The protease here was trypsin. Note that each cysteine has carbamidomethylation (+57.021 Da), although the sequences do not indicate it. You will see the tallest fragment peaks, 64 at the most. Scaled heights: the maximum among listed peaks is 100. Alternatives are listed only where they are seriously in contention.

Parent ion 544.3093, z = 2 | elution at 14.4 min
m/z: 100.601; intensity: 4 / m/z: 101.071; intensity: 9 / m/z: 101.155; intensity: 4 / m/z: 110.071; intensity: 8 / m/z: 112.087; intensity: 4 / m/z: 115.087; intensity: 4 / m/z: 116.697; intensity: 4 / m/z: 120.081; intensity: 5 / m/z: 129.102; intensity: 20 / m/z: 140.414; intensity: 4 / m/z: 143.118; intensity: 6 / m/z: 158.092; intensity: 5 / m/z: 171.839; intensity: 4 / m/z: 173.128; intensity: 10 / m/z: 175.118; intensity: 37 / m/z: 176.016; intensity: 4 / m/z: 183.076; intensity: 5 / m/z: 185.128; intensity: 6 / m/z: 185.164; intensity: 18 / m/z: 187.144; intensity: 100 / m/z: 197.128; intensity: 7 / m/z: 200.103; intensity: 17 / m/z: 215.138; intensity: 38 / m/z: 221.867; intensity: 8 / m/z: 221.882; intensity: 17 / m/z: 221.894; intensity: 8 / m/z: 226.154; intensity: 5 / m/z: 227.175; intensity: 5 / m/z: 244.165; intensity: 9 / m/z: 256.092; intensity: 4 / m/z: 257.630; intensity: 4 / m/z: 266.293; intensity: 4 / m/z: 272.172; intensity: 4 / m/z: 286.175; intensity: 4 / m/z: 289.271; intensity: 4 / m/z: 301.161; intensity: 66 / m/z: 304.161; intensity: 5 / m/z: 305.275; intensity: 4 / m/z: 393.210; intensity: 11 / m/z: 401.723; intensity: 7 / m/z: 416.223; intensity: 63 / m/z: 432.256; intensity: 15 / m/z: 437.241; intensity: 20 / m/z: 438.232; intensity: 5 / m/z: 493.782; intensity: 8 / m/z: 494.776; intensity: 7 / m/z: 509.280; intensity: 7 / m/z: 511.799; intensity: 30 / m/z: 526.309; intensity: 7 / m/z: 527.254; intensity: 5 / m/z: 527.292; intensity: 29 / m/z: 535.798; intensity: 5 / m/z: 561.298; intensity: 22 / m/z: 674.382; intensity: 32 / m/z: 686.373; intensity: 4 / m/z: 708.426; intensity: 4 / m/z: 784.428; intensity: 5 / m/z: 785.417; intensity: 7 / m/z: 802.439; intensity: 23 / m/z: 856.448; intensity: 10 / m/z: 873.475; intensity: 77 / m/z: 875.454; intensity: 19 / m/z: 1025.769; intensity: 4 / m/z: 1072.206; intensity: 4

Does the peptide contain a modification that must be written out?
Modifications to report: none.

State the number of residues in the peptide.
It has 9 residues.

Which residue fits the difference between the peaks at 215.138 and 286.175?
Between the peaks lies a gap of 71.037, matching alanine (A), for which the residue mass is 71.037.

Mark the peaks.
{"y1": 175.118, "y2": 304.161, "y3": 432.256, "y4": 561.298, "y5": 674.382, "y6": 802.439, "y6^2": 401.723, "y7": 873.475, "y7^2": 437.241, "y8^2": 493.782, "b2": 215.138, "b3": 286.175, "y1-NH3": 158.092, "y6-H2O": 784.428, "y6-NH3": 785.417, "y6-NH3^2": 393.210, "y7-NH3": 856.448, "b2-H2O": 197.128, "a2": 187.144, "precursor-NH3^2": 535.798, "internal LA": 185.128, "internal AQ": 200.103, "immonium Q": 101.071, "immonium R-NH3": 112.087}

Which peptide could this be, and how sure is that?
{"TLAQLEKER": "99%"}

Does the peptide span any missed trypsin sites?
The enzyme failed to cut after K7, giving a count of 1.